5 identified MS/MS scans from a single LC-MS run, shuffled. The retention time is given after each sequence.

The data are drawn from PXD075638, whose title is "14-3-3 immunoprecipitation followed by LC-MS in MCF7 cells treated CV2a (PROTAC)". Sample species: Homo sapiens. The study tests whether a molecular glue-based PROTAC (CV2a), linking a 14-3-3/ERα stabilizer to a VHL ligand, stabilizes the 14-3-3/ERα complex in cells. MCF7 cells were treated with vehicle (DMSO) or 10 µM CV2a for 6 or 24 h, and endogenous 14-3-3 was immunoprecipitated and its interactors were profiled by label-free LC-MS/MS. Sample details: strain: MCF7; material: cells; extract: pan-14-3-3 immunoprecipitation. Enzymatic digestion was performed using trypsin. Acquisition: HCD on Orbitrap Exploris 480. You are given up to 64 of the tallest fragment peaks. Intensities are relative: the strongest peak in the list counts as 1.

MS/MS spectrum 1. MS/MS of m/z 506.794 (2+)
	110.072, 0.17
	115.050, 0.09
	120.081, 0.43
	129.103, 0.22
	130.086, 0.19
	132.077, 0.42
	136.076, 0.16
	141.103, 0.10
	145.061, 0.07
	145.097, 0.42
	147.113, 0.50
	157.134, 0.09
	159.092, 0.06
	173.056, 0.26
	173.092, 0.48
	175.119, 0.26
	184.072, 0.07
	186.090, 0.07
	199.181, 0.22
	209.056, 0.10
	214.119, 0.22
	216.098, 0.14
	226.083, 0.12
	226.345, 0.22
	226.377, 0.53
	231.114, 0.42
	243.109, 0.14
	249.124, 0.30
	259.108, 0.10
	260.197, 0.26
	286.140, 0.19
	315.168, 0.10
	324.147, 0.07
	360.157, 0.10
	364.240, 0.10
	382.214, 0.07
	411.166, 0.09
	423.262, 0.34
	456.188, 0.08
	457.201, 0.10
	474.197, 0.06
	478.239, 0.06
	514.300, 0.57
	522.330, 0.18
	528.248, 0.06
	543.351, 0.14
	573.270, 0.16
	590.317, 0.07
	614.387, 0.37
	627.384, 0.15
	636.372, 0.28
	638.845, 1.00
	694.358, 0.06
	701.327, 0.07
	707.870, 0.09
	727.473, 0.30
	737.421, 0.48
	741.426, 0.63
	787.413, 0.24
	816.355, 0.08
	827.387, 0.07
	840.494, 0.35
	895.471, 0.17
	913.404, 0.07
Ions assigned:
175.119	y1
514.300	y4
627.384	y5
741.426	y6
840.494	y7
173.092	b2
145.097	a2
Assignment: TAVNLPLER
ID confidence: secure, 99%
Competing matches: none close
tR = 39.6 min

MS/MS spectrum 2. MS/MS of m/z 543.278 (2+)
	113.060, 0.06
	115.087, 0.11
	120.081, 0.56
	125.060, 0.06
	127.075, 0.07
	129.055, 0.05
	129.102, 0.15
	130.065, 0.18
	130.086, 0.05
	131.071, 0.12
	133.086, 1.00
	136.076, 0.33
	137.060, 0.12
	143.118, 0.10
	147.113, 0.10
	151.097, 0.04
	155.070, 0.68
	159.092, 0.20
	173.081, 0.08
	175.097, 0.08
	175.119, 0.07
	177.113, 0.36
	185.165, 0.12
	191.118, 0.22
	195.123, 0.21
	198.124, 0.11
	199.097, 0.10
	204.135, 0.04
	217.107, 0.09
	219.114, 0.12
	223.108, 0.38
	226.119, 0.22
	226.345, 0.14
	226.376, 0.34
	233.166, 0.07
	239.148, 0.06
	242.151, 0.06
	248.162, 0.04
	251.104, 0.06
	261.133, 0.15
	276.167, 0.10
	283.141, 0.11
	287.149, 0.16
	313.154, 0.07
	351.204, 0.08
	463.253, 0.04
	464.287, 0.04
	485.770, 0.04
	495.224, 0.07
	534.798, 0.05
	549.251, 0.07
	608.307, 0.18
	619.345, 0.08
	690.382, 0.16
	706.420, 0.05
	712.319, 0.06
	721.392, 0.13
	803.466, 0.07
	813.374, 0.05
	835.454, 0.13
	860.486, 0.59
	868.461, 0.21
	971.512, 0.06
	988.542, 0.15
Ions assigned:
147.113	y1
204.135	y2
351.204	y3
464.287	y4
706.420	y6
835.454	y7
251.104	b2
129.102	y1-H2O
130.086	y1-NH3
223.108	a2
120.081	Imm-F
136.076	Imm-Y
Assignment: SYEEIIFGK
ID confidence: secure, 99%
Competing matches: none close
tR = 56.7 min

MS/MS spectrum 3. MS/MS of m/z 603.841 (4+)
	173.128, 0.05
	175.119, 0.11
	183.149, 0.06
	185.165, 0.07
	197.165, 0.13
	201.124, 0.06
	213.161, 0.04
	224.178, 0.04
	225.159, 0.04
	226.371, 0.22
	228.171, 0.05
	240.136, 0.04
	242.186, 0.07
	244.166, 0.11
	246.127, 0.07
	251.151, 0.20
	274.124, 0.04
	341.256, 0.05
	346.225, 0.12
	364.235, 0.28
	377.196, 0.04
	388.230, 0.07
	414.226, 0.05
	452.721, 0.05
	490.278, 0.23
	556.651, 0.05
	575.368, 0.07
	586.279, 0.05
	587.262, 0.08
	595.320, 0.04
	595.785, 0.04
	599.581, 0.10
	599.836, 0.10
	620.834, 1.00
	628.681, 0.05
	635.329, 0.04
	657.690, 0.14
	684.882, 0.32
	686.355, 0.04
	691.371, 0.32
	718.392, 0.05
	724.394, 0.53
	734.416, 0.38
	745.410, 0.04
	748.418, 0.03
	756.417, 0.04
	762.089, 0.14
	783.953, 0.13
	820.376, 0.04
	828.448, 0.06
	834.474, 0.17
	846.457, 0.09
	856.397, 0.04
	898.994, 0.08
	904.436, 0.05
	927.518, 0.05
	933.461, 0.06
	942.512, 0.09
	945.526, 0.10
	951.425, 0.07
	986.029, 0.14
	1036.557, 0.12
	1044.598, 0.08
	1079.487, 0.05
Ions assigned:
175.119	y1
620.834	y11++
414.226	y11+++
684.882	y12++
734.416	y13++
783.953	y14++
834.474	y15++
556.651	y15+++
898.994	y16++
942.512	y17++
628.681	y17+++
986.029	y18++
657.690	y18+++
1036.557	y19++
691.371	y19+++
724.394	y20+++
762.089	y21+++
242.186	b2
341.256	b3
745.410	b7
846.457	b8
945.526	b9
1044.598	b10
224.178	b2-H2O
225.159	b2-NH3
828.448	b8-H2O
927.518	b9-H2O
599.581	precursor-NH3++++
173.128	VT-CO internal
185.165	IV-CO internal
201.124	VT internal
213.161	IV internal
228.171	VK internal
599.836	precursor-NH3++++ M+1
Assignment: KIVTSSETVVKPMTRPQAVNAR
ID confidence: secure, 99%
Competing matches: none close
tR = 21.7 min

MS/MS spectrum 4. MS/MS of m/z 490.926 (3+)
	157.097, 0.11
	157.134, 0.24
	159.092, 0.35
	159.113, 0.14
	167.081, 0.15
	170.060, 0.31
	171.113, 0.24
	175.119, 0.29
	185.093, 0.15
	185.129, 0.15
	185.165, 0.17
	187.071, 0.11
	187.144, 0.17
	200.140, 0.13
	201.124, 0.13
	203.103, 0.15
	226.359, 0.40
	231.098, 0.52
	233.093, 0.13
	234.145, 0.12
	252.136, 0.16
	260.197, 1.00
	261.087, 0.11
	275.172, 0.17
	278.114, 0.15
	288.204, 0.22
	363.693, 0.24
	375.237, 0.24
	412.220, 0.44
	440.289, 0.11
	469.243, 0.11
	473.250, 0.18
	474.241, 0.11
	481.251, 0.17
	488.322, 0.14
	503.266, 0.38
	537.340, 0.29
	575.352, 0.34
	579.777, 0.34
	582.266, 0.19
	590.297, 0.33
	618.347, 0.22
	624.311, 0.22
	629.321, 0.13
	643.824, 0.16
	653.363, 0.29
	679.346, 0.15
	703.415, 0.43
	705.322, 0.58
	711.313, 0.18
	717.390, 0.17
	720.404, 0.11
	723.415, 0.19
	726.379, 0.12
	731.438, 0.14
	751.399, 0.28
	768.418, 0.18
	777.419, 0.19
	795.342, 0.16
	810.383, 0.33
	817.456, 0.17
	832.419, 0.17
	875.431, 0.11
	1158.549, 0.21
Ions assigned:
275.172	y3
503.266	y5
252.136	y5++
590.297	y6
705.322	y7
875.431	y9
1158.549	y12
579.777	y12++
643.824	y13++
679.346	y14++
185.129	b2
653.363	b7
200.140	y2-H2O
201.124	y2-NH3
157.134	a2
412.220	KPGE internal
Assignment: LAKPGEGLDSPMGAK
ID confidence: secure, 99%
Competing matches: none close
Probably co-isolated: YNQSISLR (2+), giving y1 175.119, b2 278.114, y2 288.204, y3 375.237, y4 488.322, y5 575.352, y6 703.415, y7 817.456
tR = 26.3 min

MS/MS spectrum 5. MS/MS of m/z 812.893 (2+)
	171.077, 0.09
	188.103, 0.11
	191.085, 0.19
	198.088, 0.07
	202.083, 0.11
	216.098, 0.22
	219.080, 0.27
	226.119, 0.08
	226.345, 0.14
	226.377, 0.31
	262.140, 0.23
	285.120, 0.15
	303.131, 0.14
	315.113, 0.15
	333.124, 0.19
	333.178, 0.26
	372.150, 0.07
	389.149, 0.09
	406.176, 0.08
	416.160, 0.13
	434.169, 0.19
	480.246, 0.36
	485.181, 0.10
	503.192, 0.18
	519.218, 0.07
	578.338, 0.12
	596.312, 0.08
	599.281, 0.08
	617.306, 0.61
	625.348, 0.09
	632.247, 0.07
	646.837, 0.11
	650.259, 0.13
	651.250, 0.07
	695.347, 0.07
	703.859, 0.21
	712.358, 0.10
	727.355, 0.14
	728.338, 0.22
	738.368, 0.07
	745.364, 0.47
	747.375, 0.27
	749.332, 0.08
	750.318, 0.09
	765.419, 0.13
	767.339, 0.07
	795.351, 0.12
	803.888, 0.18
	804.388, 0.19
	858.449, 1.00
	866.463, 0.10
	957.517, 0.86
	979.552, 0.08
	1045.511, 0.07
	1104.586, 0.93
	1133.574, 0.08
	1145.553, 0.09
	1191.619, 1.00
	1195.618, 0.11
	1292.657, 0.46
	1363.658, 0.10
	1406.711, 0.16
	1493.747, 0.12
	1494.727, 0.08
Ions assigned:
262.140	y2
333.178	y3
480.246	y4
617.306	y5
745.364	y6
858.449	y7
957.517	y8
1104.586	y9
1191.619	y10
596.312	y10++
1292.657	y11
646.837	y11++
1406.711	y12
703.859	y12++
1493.747	y13
747.375	y13++
219.080	b2
333.124	b3
434.169	b4
767.339	b7
1145.553	b10
1363.658	b12
727.355	y6-H2O
728.338	y6-NH3
695.347	y12-NH3++
738.368	y13-H2O++
315.113	b3-H2O
416.160	b4-H2O
503.192	b5-H2O
650.259	b6-H2O
651.250	b6-NH3
749.332	b7-H2O
750.318	b7-NH3
191.085	a2
406.176	a4
803.888	precursor-H2O++
804.388	precursor-NH3++
188.103	NT-CO internal
198.088	NT-H2O internal
202.083	SN internal
216.098	NT internal
285.120	SNT-H2O internal
303.131	SNT internal
Assignment: MSNTSFVIQHFADK
ID confidence: secure, 99%
Competing matches: none close
tR = 44.4 min